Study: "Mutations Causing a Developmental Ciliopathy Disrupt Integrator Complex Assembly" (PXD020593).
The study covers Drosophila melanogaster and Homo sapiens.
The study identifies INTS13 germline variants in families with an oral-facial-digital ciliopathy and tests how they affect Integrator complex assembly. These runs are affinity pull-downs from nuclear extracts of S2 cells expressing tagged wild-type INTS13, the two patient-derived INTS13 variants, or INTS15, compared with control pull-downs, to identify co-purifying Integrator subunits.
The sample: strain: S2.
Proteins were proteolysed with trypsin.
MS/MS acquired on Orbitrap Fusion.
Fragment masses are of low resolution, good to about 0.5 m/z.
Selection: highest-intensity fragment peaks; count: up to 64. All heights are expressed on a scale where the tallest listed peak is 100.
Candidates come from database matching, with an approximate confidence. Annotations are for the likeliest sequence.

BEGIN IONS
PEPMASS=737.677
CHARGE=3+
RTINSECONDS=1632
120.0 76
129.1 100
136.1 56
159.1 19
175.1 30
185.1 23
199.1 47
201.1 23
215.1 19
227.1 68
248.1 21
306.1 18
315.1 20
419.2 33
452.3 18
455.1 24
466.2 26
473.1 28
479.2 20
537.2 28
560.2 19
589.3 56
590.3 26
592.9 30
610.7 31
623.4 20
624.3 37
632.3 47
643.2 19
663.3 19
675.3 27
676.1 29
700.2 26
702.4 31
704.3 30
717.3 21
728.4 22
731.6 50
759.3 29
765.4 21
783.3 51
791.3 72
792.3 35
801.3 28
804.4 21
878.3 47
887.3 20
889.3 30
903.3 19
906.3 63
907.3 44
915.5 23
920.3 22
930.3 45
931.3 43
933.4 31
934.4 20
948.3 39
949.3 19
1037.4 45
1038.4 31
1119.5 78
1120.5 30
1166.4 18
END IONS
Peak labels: y1 +R = 175.1; y2 +M = 306.1; y3 +L = 419.2; y5 +GI = 589.3; y6 +D = 704.3; y7 +S = 791.3; y8 +D = 906.3; y9 +M = 1037.4; y10 +E = 1166.4; y11^2 +P = 632.3; b4 = 466.2; b5 +A = 537.2; b6 +Y = 700.2; b7 +T = 801.3; b8 +F = 948.3; y11-H2O^2 = 623.4; b7-H2O = 783.3; b8-H2O = 930.3; a8 = 920.3; p-H2O^3 = 731.6; immonium F = 120.0; immonium Y = 136.1; y5 isotope = 590.3; y7 isotope = 792.3; y8 isotope = 907.3; b8 isotope = 949.3; y9 isotope = 1038.4
ID: NTIHAYTFPEMDSDGILMR (confidence 0.99)
Mods: none; Monoisotopic mass: 2210.0136 Da; Intensity explained: 48%; Cleavages seen: 14 of 18; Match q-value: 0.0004; Taxon: Drosophila melanogaster